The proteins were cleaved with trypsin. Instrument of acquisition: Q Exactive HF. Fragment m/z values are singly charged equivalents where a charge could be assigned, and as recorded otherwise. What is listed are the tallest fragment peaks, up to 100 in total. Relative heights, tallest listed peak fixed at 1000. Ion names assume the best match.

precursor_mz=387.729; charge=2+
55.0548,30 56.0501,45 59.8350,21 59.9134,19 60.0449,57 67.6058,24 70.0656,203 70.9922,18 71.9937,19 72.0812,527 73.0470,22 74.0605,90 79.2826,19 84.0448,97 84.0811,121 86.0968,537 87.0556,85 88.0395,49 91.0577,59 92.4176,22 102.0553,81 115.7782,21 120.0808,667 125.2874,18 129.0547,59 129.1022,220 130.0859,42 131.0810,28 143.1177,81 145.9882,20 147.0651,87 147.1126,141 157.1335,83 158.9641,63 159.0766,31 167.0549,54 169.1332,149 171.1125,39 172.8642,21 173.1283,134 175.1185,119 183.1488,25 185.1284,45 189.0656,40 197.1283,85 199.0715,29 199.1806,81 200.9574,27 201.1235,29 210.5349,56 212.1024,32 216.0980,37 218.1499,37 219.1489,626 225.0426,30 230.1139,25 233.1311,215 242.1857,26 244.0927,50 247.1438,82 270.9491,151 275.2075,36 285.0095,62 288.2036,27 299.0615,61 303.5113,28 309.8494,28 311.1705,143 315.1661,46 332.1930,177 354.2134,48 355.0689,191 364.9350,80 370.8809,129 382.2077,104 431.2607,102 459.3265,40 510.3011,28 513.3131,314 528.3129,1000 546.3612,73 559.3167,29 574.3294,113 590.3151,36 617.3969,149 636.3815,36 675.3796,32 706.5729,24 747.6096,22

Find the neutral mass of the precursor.
Evaluating 2 × (m/z − 1.00728) gives 773.443 Da.

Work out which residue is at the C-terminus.
Lysine, K.

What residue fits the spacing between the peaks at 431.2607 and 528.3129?
The interval measures 97.0522 and matches proline (P), residue mass 97.0528.

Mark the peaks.
70.0656 (imm. P), 72.0812 (imm. V), 84.0811 (imm. K-17), 87.0556 (imm. N), 120.0808 (imm. F), 129.1022 (y1-18), 130.0859 (y1-17), 147.1126 (y1), 169.1332 (internal PV-28), 197.1283 (internal PV), 201.1235 (y2-17), 218.1499 (y2), 219.1489 (a2), 247.1438 (b2), 311.1705 (internal PVN), 315.1661 (y3-17), 332.1930 (y3), 382.2077 (internal PVNA), 431.2607 (y4), 528.3129 (y5), 675.3796 (y6)

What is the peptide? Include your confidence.
1) VFPVNAK 99%

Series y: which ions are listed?
y1, y2, y3, y4, y5 and y6.